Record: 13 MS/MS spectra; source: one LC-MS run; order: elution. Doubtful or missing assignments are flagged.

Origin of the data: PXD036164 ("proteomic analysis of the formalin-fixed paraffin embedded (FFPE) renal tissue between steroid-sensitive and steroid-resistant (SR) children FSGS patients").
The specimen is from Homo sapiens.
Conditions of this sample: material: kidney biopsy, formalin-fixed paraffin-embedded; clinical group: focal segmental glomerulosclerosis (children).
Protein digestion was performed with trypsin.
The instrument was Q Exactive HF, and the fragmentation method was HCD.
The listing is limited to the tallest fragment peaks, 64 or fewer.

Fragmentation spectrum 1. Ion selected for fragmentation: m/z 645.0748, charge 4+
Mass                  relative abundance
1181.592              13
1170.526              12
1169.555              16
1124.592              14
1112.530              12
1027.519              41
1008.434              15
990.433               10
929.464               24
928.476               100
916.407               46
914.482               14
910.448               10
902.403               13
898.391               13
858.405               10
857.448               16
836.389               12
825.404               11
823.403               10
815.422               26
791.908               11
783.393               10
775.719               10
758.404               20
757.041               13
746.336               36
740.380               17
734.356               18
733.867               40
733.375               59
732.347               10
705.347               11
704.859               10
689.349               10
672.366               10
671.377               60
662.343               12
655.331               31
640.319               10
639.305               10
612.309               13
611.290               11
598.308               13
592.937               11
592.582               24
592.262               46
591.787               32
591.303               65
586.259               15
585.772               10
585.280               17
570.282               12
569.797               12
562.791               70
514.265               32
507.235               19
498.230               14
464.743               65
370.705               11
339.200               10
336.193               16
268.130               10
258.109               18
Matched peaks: nothing assigned
Best hit: no peptide assigned

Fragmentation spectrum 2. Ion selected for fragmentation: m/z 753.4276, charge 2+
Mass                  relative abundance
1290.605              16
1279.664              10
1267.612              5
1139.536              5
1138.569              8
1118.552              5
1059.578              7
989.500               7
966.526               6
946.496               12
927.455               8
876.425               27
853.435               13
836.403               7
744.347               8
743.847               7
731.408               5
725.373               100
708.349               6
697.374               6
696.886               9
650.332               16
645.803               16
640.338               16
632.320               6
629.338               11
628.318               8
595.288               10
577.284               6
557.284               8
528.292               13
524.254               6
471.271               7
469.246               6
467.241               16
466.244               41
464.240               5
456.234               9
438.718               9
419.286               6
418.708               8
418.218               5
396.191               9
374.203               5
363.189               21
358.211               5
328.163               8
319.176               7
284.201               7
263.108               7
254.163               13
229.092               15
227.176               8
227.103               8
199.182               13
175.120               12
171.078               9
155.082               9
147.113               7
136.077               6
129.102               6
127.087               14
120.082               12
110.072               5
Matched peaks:
- 147.113: y1 +K
- 731.408: y7
- 946.496: y9 +NT
- 1059.578: y10 +I
- 1279.664: y12 +GY
- 640.338: y12 2+
- 696.886: y13 2+ +L
- 227.176: b2 +IL
- 284.201: b3 +G
- 129.102: y1-H2O
- 199.182: a2
- 136.077: imm. Y
Best hit: ILGYINTGK(+14.02)QEGAK 0.25 / ILGYINTGKQE(+14.02)GAK 0.10

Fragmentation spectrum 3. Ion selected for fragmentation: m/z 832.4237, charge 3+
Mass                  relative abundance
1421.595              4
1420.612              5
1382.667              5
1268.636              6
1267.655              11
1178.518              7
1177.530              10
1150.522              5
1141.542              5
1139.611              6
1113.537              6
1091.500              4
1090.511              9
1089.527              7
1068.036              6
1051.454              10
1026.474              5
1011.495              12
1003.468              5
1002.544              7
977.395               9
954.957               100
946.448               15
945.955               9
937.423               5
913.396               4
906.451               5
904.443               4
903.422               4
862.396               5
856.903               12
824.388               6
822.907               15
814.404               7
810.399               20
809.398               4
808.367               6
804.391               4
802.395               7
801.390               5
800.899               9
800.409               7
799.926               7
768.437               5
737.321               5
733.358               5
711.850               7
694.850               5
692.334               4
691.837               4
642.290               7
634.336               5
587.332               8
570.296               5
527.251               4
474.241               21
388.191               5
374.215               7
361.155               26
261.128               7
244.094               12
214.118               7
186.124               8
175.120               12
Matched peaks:
- 175.120: y1 +R
- 1002.544: y8
- 1139.611: y9 +H
- 570.296: y9 2+
- 1267.655: y11 +GA
- 634.336: y11 2+
- 1382.667: y12 +D
- 691.837: y12 2+
- 856.903: y16 2+
- 906.451: y17 2+ +V
- 954.957: y18 2+ +P
- 1011.495: y19 2+ +L
- 1068.036: y20 2+ +L
- 1141.542: y21 2+ +M(+15.99)
- 214.118: b2 +NV
- 361.155: b3 +M(+15.99)
- 474.241: b4 +L
- 587.332: b5 +L
- 945.955: y18-H2O 2+
- 946.448: y18-NH3 2+
- 903.422: b18-NH3 2+
- 186.124: a2
- 244.094: internal-NE
- 261.128: internal-M(+15.99)L
- 374.215: internal-M(+15.99)LL
- 527.251: internal-PVGSAD
- 692.334: y12 2+ iso1
Best hit: NVM(+15.99)LLPVGSADDGAHSQNEK(+14.02)LNR 0.60 / NVM(+15.99)LLPVGSADDGAHSQNE(+14.02)KLNR 0.20
Protein's organism: Homo sapiens

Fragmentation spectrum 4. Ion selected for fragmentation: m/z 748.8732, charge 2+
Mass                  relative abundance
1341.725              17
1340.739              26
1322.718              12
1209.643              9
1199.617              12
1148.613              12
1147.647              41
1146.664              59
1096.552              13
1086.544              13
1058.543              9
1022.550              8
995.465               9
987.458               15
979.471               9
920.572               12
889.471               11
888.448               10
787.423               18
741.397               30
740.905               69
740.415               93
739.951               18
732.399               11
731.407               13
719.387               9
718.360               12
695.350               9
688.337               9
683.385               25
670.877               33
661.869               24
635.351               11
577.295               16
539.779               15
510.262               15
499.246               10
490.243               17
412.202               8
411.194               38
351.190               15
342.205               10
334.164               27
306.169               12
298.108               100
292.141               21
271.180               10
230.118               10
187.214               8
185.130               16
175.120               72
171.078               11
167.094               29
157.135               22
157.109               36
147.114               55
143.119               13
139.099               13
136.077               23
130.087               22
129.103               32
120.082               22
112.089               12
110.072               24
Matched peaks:
- 147.114: y1 +K
- 298.108: y2 +C(+47.98)
- 411.194: y3 +L
- 510.262: y4 +V
- 695.350: y6 +GQ
- 995.465: y8 +YH
- 185.130: b2 +AL
- 1086.544: b10
- 1199.617: b11 +L
- 129.103: y1-H2O
- 130.087: y1-NH3
- 1022.550: b10-CH4SO
- 157.135: a2
- 1058.543: a10
- 110.072: imm. H
- 136.077: imm. Y
Best hit: ALM(+15.99)GLYHGQVLC(+47.98)K 0.90
Bonds covered: 7 of 12
Protein's organism: Homo sapiens

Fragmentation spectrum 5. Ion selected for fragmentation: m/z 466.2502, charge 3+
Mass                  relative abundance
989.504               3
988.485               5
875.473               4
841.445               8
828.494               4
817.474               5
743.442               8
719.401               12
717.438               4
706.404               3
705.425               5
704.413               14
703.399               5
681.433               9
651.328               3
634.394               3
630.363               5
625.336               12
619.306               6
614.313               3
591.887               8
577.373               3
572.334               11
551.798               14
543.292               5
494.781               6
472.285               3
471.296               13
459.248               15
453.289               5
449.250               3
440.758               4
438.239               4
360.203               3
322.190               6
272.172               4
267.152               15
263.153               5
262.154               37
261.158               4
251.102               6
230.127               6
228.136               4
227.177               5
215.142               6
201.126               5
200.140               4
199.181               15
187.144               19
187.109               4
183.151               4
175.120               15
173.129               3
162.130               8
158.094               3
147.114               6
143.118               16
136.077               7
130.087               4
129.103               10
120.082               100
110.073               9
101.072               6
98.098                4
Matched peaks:
- 175.120: y1 +R
- 262.154: y2 +S
- 619.306: y5 +LED
- 875.473: y7 +NK(+14.02)
- 438.239: y7 2+
- 494.781: y8 2+ +L
- 551.798: y9 2+ +N
- 625.336: y10 2+ +F
- 158.094: y1-NH3
- 543.292: y9-NH3 2+
- 267.152: a2
- 120.082: imm. F
Best hit: FFNLNK(+14.02)LEDSR 0.85
Bonds covered: 7 of 10
Protein's organism: Homo sapiens

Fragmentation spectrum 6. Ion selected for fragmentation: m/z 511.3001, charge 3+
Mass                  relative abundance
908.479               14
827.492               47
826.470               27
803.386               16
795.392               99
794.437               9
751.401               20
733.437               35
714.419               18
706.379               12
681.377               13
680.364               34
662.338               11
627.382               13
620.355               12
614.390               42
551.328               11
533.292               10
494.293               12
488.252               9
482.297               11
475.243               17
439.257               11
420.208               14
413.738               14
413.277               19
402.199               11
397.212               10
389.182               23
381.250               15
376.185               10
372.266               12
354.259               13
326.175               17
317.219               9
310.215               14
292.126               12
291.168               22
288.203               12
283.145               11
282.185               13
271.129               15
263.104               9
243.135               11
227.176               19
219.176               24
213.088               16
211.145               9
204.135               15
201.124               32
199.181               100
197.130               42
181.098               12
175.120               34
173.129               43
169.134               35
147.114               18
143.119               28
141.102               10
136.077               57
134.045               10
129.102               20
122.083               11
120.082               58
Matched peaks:
- 147.114: y1 +K
- 614.390: y5
- 826.470: y7 +PD
- 413.738: y7 2+
- 282.185: b3 +APL
- 397.212: b4 +D
- 129.102: y1-H2O
- 201.124: y3-NH3 2+
- 620.355: b12-NH3 2+
- 141.102: a2
Best hit: APLDIPVPDPVK(+14.02)EK 0.25 / APLDIPVPDPVKE(+14.02)K 0.10

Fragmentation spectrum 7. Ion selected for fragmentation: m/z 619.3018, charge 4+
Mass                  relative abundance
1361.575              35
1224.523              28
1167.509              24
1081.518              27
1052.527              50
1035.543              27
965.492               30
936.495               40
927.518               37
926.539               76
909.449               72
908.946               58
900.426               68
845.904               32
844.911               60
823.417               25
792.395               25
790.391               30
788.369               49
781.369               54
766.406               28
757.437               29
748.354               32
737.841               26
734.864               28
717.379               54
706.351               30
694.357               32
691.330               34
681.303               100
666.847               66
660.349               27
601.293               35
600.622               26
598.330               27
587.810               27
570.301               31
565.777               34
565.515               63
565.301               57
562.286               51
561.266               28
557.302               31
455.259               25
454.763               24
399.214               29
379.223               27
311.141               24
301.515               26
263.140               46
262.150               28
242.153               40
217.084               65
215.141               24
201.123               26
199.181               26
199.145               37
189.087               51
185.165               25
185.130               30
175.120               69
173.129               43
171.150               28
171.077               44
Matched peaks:
- 175.120: y1 +R
- 262.150: y2 +S
- 399.214: y3 +H
- 562.286: y4 +Y
- 691.330: y5 +E
- 790.391: y6 +V
- 1167.509: y9 +DFD
- 1361.575: y10 +H(+57.02)
- 681.303: y10 2+
- 737.841: y11 2+ +I
- 788.369: y12 2+ +T
- 844.911: y13 2+ +L
- 908.946: y14 2+ +Q
- 965.492: y15 2+ +I
- 1052.527: y17 2+ +SS
- 217.084: b2 +TD
- 900.426: y14-NH3 2+
- 189.087: a2
- 909.449: y14 2+ iso1
Best hit: TDPGSSIQLTIH(+57.02)DFDVEYHSR 0.70

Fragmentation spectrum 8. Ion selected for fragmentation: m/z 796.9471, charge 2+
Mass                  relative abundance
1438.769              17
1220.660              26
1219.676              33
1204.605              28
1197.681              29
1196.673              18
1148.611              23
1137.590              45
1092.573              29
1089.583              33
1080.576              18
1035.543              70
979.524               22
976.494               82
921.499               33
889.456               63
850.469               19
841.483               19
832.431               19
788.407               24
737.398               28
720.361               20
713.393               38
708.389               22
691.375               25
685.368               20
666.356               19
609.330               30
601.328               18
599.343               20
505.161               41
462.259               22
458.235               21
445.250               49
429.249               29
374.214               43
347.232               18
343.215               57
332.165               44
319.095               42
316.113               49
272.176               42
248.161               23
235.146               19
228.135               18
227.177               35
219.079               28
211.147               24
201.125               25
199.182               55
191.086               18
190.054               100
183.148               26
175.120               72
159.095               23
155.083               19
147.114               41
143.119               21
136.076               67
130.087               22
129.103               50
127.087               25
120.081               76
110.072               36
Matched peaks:
- 147.114: y1 +K
- 248.161: y2 +T
- 347.232: y3 +V
- 462.259: y4 +D
- 609.330: y5 +F
- 708.389: y6 +V
- 921.499: y8 +GK(+27.99)
- 1035.543: y9 +N
- 1219.676: y11 +AI
- 227.177: b2 +IL
- 374.214: b3 +M(+15.99)
- 445.250: b4 +A
- 129.103: y1-H2O
- 130.087: y1-NH3
- 691.375: y6-NH3
- 601.328: y11-H2O 2+
- 199.182: a2
- 332.165: internal-LM(+15.99)A
- 120.081: imm. F
Best hit: ILM(+15.99)AINGK(+27.99)VFDVTK 0.90
Bonds covered: 11 of 13
Protein's organism: Homo sapiens

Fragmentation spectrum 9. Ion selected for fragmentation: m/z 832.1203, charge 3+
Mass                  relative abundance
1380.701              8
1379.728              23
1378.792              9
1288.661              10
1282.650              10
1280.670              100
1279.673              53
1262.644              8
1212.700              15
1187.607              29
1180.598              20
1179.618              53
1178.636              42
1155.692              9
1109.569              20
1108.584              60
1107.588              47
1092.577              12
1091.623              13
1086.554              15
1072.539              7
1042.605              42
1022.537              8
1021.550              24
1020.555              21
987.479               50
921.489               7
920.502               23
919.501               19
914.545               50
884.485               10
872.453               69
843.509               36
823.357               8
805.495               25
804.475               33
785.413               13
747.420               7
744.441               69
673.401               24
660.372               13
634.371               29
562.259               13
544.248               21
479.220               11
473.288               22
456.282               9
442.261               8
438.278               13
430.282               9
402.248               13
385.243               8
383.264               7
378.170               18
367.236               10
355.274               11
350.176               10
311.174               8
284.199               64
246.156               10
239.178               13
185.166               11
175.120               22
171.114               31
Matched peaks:
- 1091.623: y10
- 1178.636: y11 +S
- 919.501: y18 2+
- 171.114: b1 +(+57.02)-I
- 442.261: b4 +SAL
- 785.413: b8
- 884.485: b9 +V
- 311.174: b3-H2O
Best hit: (+57.02)-ISALQSAGVVVSM(+15.99)SPAQLGTTIYK 0.35

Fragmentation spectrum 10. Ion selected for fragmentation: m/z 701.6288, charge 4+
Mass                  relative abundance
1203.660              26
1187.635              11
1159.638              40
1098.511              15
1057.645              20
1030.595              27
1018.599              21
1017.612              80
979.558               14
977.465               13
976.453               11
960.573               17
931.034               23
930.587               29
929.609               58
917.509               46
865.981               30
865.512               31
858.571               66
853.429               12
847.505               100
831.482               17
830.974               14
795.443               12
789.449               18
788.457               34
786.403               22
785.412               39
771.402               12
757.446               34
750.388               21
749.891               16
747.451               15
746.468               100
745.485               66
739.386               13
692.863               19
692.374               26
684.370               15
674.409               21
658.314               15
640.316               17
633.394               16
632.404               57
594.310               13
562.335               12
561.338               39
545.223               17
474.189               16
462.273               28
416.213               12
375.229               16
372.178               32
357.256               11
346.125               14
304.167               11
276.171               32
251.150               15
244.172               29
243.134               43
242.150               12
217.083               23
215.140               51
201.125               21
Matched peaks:
- 357.256: y3 +LPK
- 757.446: y7
- 242.150: b2 +IQ
- 640.316: b5 +FHN
- 739.386: b6 +V
- 692.374: b11 2+
- 749.891: b12 2+ +D
- 785.412: b13 2+ +A
- 750.388: b12 2+ iso1
Best hit: IQFHNVK(+14.02)PEYLDAYNSLTEAVLPK 0.25 / IQFHNVKPE(+14.02)YLDAYNSLTEAVLPK 0.10

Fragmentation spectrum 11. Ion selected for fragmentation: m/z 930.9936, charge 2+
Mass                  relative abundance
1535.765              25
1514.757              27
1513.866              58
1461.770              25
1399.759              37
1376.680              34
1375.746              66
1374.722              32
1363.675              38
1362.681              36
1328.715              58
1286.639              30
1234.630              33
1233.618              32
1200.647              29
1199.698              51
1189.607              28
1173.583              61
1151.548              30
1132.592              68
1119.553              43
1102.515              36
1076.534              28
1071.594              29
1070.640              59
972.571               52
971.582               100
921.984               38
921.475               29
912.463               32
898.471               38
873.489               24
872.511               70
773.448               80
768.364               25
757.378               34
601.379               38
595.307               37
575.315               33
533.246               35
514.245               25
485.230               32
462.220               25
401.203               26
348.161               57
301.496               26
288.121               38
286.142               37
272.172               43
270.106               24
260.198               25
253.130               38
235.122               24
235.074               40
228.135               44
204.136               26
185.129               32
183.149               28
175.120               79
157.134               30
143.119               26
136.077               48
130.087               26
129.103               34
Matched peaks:
- 260.198: y2 +VK(+14.02)
- 773.448: y7
- 872.511: y8 +V
- 971.582: y9 +V
- 1070.640: y10 +V
- 1199.698: y11 +E
- 1328.715: y12 +E
- 1399.759: y13 +A
- 235.074: b2 +M(+15.99)S
- 348.161: b3 +I
- 533.246: b5 +NA
- 143.119: y1-H2O
- 921.984: precursor-H2O 2+
- 286.142: internal-GDL
Best hit: M(+15.99)SINAEEVVVGDLVEVK(+14.02) 0.35 / M(+15.99)SINAEEVVVGDLVE(+14.02)VK 0.20 / M(+15.99)SINAEEVVVGD(+14.02)LVEVK 0.15

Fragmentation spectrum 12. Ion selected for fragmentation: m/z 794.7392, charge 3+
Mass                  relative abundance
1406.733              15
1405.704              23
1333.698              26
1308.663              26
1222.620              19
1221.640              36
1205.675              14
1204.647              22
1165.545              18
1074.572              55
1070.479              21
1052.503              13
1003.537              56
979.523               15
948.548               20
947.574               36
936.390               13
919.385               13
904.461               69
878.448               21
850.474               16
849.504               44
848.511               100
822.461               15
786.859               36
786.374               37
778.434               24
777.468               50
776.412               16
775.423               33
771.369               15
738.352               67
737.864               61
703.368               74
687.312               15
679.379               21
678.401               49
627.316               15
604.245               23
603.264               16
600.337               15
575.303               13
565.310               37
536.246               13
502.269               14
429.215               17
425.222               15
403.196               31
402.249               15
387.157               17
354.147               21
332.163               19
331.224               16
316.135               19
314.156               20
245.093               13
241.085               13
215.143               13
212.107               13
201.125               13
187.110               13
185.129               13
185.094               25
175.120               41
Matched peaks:
- 175.120: y1 +R
- 402.249: y4 +AGV
- 565.310: y5 +Y
- 678.401: y6 +I
- 777.468: y7 +V
- 848.511: y8 +A
- 947.574: y9 +V
- 1204.647: y11 +EQ
- 1333.698: y12 +E
- 936.390: b8
- 354.147: b3-NH3
- 603.264: b5-H2O
- 604.245: b5-NH3
- 316.135: internal-PM(+15.99)A
- 332.163: internal-M(+15.99)AI
- 429.215: internal-PM(+15.99)AI
Best hit: (+57.02)-QGQYSPM(+15.99)AIEEQVAVIYAGVR 0.40 / (+57.02)-QGQYSP(+15.99)MAIEEQVAVIYAGVR 0.10

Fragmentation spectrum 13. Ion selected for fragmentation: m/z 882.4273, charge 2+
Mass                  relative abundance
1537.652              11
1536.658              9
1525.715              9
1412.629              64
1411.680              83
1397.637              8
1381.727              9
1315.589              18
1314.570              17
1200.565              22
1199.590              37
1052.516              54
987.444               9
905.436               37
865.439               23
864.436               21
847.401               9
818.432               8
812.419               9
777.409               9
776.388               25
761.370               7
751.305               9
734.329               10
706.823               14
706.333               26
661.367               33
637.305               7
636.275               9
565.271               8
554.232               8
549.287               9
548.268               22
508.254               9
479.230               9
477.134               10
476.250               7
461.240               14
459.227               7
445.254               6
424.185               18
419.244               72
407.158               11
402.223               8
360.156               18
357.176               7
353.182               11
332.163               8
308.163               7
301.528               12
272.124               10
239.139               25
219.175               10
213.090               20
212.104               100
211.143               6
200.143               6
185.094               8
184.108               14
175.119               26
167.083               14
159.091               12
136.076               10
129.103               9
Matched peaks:
- 175.119: y1 +R
- 419.244: y3 +PF
- 661.367: y5 +LE
- 776.388: y6 +D
- 905.436: y7 +E
- 1052.516: y8 +F
- 1199.590: y9 +F
- 1411.680: y11 +PD
- 706.333: y11 2+
- 1525.715: y12 +N
- 239.139: b2 +(+27.99)-IP
- 353.182: b3 +N
- 565.271: b5 +PD
- 211.143: a2
- 360.156: internal-PDF
- 424.185: internal-PNPD
Best hit: (+27.99)-IPNPDFFEDLEPFR 0.85
Bonds covered: 9 of 13
Protein's organism: Homo sapiens